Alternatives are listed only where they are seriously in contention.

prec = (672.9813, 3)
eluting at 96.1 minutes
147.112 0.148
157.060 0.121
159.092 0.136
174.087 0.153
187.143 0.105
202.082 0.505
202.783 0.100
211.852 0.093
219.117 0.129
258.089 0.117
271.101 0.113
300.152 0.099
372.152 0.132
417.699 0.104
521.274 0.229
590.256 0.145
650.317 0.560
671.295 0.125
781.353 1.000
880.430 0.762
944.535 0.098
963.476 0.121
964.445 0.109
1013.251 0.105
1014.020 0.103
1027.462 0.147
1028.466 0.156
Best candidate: NSSTIDALSTM[+15.9949]VMEGSMVK (0.90)
Modified residues: oxidation on M11 | Monoisotopic mass: 2015.9214 Da | Explained intensity: 72% | Bond coverage: 7 of 18 | Protein match: Glyceraldehyde-3-phosphate dehydrogenase 1 (gapA, P09124) | Position in protein: 290-308 | Taxon: Bacillus subtilis | Residues whose order the peaks leave open: N1-S2, S3-T10, G15-V18
Matched peaks:
- 147.11: y1
- 521.27: y5
- 650.32: y6
- 781.35: y7
- 880.43: y8
- 1027.46: y9
- 202.08: b2
- 271.10: b3-H2O
- 372.15: b4-H2O
- 671.30: b7-H2O
- 174.09: a2
- 300.15: internal IDA
- 1028.47: y9 isotope

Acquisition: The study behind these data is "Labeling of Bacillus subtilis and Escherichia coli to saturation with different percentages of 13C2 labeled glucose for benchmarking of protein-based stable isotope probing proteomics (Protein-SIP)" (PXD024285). The study's record names Escherichia coli and Bacillus subtilis subsp. subtilis 6051-HGW. Benchmark for protein-based stable isotope probing: Escherichia coli and Bacillus subtilis pure cultures were grown to saturation labeling with glucose in which 0 to 10% was replaced by single-carbon labeled 13C2 glucose (eight levels, triplicate cultures). Proteomes were measured to test algorithms estimating 13C content of peptides. Digest: trypsin. Measured on Q Exactive Plus (HCD).